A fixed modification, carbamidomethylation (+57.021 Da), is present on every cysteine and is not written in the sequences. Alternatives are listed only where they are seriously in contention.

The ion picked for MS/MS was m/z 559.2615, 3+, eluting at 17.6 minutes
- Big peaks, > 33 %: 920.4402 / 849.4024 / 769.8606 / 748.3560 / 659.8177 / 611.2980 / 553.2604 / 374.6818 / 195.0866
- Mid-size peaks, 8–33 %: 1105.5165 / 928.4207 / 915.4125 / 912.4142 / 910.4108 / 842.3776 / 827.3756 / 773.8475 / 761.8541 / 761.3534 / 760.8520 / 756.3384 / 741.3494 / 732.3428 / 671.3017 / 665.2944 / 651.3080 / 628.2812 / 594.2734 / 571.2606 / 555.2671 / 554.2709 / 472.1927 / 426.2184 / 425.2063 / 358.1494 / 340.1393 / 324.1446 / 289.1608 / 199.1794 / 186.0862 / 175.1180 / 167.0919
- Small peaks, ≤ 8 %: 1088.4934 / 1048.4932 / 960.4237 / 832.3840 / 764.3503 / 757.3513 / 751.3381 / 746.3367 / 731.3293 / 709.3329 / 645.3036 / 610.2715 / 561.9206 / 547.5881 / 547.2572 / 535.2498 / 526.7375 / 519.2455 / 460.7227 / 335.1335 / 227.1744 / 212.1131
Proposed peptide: unidentified

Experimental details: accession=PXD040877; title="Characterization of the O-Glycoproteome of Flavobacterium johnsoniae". The sample analysed here came from Flavobacterium johnsoniae UW101. Recorded for this sample: strain: UW101; material: soluble fraction; extract: SDS-PAGE gel bands, trypsin digest. The digesting enzyme was trypsin. Spectrometer: Orbitrap Fusion Lumos.